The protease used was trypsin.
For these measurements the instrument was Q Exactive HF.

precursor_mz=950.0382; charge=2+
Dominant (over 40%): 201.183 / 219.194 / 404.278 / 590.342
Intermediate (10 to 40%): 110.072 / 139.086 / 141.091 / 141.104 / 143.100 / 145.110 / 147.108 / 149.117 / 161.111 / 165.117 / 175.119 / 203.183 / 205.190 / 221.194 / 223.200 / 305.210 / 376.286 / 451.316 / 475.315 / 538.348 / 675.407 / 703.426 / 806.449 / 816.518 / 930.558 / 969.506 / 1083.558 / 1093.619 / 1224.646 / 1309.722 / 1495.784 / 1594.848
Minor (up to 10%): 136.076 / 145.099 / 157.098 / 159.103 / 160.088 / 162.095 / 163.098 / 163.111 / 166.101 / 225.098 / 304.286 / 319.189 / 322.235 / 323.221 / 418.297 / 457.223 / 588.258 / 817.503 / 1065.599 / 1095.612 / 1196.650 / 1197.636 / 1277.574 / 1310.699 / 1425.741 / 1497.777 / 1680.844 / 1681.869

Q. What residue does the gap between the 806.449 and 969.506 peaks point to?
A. The spacing of 163.057 matches tyrosine (Y), whose residue mass is 163.063.

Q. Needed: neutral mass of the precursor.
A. By the relation M = (m/z − 1.00728) × 2, M is 1898.062 Da.

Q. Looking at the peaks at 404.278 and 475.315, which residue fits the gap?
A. The two peaks differ by 71.037; this matches alanine (A), residue mass 71.037.

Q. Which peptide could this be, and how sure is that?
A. [iTRAQ8plex]-VADLLNYMHSK[iTRAQ8plex]
Certainty: confident

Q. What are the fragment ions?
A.
  110.07 H immonium
  136.08 Y immonium
  225.10 int. HS
  305.21 tag ion
  376.29 a1
  404.28 b1
  451.32 y1
  475.32 b2
  538.35 y2
  590.34 b3
  675.41 y3
  703.43 b4
  806.45 y4
  816.52 b5
  930.56 b6
  969.51 y5
  1083.56 y6
  1093.62 b7
  1196.65 y7
  1224.65 b8
  1309.72 y8
  1495.78 y10

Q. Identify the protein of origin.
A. Glyceraldehyde-3-phosphate dehydrogenase (A0A3Q1FAW6), residues 324 to 334; it is shared, with other genes numbering 1.